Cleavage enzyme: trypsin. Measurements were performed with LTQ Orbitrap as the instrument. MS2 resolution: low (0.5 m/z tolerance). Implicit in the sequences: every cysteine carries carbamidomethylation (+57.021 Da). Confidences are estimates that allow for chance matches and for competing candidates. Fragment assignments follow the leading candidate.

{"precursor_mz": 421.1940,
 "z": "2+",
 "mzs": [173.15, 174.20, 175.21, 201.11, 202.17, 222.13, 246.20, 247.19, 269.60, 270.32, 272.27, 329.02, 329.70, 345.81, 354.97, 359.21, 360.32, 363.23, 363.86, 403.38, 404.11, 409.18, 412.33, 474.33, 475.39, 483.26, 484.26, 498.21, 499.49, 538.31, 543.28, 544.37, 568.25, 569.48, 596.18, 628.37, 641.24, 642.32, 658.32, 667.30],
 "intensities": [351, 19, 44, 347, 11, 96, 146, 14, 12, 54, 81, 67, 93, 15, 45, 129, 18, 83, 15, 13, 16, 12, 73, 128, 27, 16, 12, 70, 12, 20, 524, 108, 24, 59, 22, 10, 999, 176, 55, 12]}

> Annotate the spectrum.
641.24 [y5], 543.28 [y5-H3PO4], 173.15 [a2], 201.11 [b2], 642.32 [y5 M+1], 246.20 [y2], 359.21 [y3], 474.33 [y4], 544.37 [y5-H3PO4 M+1], 272.27 [y5-H3PO4++], 412.33 [precursor-H2O++], 498.21 [b5-H3PO4], 569.48 [b6-H3PO4], 270.32 [b3-H3PO4], 175.21 [y1], 475.39 [y4 M+1], 568.25 [a5], 596.18 [b5], 360.32 [y3 M+1], 667.30 [b6]

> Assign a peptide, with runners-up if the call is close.
SLS(ph)DIAR
Match probability: 85%
Next best: SLS(ph)DLAR [15%]
The sequence fits with Ile and with Leu.

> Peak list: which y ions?
y1, y2, y3, y4 and y5.

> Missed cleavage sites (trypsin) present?
Zero missed sites.

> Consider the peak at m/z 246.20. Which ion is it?
m/z 246.20, ion y2, the last 2 residues (AR), charge 1+.

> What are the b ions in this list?
b2, b5 and b6.